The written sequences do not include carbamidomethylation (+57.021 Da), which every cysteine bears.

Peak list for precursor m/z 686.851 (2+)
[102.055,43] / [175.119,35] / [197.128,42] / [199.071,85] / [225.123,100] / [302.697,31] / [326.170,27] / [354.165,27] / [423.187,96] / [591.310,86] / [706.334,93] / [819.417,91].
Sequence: (pyro)-QLESLLDSLSER (99%)
PTMs: cyclisation to pyroglutamate on the N-terminus; Chemical formula: C58H97N15O23; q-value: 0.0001; Source protein: RNA polymerase sigma factor SigA (sigA, A0A2T7W450); Location: 373-384; Observed mass: 1371.687 Da
Peak labels:
102.055  immonium E
175.119  y1
197.128  a2
225.123  b2
326.170  a3
354.165  b3
423.187  b4-H2O
591.310  y5
706.334  y6
819.417  y7

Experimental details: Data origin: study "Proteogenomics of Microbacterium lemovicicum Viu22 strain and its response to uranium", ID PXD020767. This sample is of Microbacterium sp. LEw-1055 origin. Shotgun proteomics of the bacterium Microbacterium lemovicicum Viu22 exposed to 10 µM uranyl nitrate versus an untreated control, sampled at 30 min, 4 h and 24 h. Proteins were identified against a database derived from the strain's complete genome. Recorded for this sample: strain: Viu22. Protease used: trypsin. Analysis was carried out on Q Exactive HF.